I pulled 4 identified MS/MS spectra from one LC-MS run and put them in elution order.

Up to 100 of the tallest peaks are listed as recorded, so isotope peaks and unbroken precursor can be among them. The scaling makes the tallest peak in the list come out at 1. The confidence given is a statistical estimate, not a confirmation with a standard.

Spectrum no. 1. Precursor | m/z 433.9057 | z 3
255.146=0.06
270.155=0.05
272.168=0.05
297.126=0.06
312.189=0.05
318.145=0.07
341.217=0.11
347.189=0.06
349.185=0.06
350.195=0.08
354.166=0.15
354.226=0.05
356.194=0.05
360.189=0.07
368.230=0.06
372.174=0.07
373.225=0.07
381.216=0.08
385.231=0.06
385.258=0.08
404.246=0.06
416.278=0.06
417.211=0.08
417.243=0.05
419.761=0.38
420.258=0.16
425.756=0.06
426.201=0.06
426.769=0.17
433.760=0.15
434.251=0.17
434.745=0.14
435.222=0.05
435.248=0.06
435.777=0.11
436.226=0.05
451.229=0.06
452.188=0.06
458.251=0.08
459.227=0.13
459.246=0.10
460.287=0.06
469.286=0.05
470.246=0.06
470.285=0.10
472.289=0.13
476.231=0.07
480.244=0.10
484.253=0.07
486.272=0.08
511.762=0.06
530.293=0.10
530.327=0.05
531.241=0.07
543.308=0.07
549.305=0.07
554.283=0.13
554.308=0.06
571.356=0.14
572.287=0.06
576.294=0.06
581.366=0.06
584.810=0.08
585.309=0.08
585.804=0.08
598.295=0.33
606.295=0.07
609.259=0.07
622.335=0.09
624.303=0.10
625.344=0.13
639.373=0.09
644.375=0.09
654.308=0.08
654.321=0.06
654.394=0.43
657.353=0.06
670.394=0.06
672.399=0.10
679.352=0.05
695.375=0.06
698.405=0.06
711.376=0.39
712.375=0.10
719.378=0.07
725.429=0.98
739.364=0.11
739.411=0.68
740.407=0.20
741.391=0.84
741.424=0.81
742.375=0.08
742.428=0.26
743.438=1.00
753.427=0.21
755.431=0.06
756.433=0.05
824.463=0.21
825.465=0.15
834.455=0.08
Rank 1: LQSFIINHAEK
Estimated confidence: 90%
Annotation:
y3: 347.189
y6^2+: 356.194
b4-17: 459.227
y4: 484.253
y8^2+: 486.272
y10-18^2+: 584.810
y10-18^2+ isotope: 585.309
y5: 598.295
y6: 711.376
y6 isotope: 712.375
y7: 824.463
y7 isotope: 825.465

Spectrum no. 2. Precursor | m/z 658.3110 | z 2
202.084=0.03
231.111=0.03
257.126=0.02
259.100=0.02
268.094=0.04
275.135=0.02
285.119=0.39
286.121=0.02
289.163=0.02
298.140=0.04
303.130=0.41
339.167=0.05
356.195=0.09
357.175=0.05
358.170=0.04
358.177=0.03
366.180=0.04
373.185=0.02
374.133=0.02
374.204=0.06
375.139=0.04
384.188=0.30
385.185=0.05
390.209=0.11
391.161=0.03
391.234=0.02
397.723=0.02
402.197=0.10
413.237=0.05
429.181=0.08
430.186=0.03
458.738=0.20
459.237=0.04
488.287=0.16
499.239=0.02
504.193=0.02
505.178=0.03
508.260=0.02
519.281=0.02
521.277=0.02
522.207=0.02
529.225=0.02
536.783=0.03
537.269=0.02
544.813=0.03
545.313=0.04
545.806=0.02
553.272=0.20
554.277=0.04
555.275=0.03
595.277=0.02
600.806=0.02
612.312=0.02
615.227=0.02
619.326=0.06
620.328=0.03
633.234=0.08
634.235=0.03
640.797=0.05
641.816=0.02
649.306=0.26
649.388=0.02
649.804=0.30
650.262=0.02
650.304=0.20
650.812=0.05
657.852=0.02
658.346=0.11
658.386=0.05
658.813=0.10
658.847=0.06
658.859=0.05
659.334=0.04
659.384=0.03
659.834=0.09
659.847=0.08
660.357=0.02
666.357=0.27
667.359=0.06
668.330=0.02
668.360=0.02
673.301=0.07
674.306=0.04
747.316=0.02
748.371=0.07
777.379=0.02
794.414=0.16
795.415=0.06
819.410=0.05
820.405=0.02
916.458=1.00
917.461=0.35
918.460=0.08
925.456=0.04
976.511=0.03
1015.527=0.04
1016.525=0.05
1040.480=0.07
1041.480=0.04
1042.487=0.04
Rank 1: QFDMQIYTNR
Estimated confidence: 99%
Annotation:
y2: 289.163
y3-17: 373.185
b3-17: 374.133
y3: 390.209
b3: 391.161
b4-18: 504.193
b4-17: 505.178
y4: 553.272
y4 isotope: 554.277
y4 2nd isotope: 555.275
b5-17: 633.234
b5-17 isotope: 634.235
precursor-18^2+: 649.306
precursor-18^2+ isotope: 649.804
b5: 650.262
precursor-18^2+ 2nd isotope: 650.304
y5: 666.357
y5 isotope: 667.359
y5 2nd isotope: 668.360
y6: 794.414
y6 isotope: 795.415
y7: 925.456
y8: 1040.480
y8 isotope: 1041.480
y8 2nd isotope: 1042.487

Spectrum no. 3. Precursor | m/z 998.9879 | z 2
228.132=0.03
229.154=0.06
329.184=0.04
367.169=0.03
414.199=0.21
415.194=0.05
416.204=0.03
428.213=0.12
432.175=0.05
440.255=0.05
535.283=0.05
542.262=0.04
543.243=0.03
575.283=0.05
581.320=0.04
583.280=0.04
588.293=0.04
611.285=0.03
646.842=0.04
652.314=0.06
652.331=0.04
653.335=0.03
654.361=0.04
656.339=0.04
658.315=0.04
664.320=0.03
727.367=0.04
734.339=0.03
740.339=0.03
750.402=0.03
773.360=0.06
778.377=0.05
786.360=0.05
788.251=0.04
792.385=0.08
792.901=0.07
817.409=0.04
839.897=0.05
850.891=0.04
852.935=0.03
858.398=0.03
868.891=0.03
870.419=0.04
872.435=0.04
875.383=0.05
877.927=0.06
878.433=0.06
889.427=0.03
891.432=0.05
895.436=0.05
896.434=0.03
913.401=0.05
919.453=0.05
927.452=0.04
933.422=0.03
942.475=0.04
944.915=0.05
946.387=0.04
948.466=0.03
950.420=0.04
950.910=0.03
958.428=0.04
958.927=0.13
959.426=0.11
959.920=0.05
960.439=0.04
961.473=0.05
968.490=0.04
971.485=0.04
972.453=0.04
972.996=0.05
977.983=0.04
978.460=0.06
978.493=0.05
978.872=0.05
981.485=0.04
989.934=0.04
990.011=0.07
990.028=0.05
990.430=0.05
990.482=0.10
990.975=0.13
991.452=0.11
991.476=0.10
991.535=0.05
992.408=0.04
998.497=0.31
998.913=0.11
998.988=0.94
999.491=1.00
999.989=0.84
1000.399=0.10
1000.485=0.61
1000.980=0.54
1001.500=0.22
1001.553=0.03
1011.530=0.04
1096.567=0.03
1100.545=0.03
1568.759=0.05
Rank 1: NIGEPDVAVMYGVSGYPTK
Estimated confidence: 90%
Annotation:
b2: 228.132
b4: 414.199
y10-17^2+: 543.243
y6: 652.331
b8-18: 778.377
y15^2+: 792.385
b9: 895.436
b9 isotope: 896.434
y9: 971.485
precursor-17^2+: 990.482

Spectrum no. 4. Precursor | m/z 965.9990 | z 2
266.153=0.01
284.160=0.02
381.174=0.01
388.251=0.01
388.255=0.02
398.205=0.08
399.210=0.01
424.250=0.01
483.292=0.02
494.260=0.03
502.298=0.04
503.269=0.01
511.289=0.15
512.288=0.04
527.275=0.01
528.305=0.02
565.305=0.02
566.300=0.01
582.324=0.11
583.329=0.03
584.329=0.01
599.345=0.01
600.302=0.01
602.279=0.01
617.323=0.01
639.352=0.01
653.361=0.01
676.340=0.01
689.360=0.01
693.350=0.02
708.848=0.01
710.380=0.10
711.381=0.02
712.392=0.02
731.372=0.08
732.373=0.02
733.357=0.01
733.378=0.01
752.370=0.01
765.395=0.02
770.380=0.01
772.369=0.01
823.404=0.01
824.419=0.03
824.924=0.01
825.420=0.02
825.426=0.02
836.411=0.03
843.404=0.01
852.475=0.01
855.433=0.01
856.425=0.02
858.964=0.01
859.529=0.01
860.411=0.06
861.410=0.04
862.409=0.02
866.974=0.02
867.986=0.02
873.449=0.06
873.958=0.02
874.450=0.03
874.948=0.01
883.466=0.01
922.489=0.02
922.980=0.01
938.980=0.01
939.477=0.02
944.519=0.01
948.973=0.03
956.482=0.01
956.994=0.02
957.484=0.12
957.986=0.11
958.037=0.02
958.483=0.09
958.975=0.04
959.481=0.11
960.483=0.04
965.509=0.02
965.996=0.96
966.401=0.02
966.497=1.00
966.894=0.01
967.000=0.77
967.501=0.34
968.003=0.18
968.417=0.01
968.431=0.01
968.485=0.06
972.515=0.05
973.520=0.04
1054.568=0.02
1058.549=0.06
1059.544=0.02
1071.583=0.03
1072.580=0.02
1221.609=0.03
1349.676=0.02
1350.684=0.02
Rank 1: SPVNLAQYVVENDNQIK
Estimated confidence: 99%
Annotation:
b3-18: 266.153
b3: 284.160
b4-17: 381.174
y3: 388.255
b4: 398.205
b4 isotope: 399.210
a5: 483.292
b5-17: 494.260
y4: 502.298
b5: 511.289
b5 isotope: 512.288
b6-17: 565.305
b6: 582.324
b6 isotope: 583.329
b6 2nd isotope: 584.329
y5-17: 600.302
y5: 617.323
b7-17: 693.350
b7: 710.380
b7 isotope: 711.381
y6: 731.372
y6 isotope: 732.373
y6 2nd isotope: 733.378
y14^2+: 824.419
y14^2+ isotope: 824.924
y14^2+ 2nd isotope: 825.420
y14^2+ 2nd isotope: 825.426
b8-18: 855.433
b8-17: 856.425
y7: 860.411
y7 isotope: 861.410
y7 2nd isotope: 862.409
b8: 873.449
b8 isotope: 874.450
y16^2+: 922.489
a9: 944.519
precursor-18^2+: 956.994
precursor-17^2+: 957.484
precursor-17^2+ isotope: 957.986
precursor-17^2+ 2nd isotope: 958.483
y8: 959.481
y8 isotope: 960.483
precursor^2+: 965.996
precursor^2+ isotope: 966.497
precursor^2+ 2nd isotope: 967.000
precursor^2+ 3rd isotope: 967.501
b9: 972.515
b9 isotope: 973.520
b10-17: 1054.568
y9: 1058.549
y9 isotope: 1059.544
b10: 1071.583
b10 isotope: 1072.580
y10: 1221.609
y11: 1349.676
y11 isotope: 1350.684

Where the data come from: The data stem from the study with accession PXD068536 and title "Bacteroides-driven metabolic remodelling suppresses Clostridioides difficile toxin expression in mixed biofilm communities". Organism of origin: Phocaeicola dorei CL02T00C15. The study asks how Bacteroides species change Clostridioides difficile toxin expression in mixed biofilms. Proteomics compares Phocaeicola (Bacteroides) dorei biofilms grown alone with biofilms co-cultured with C. difficile, three biological replicates each. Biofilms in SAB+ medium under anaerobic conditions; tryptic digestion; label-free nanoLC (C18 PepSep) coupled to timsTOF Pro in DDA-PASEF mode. Recorded for this sample: strain: CL02T00C15; medium: SAB+ broth. Digested with trypsin. Instrument for these spectra: timsTOF Pro.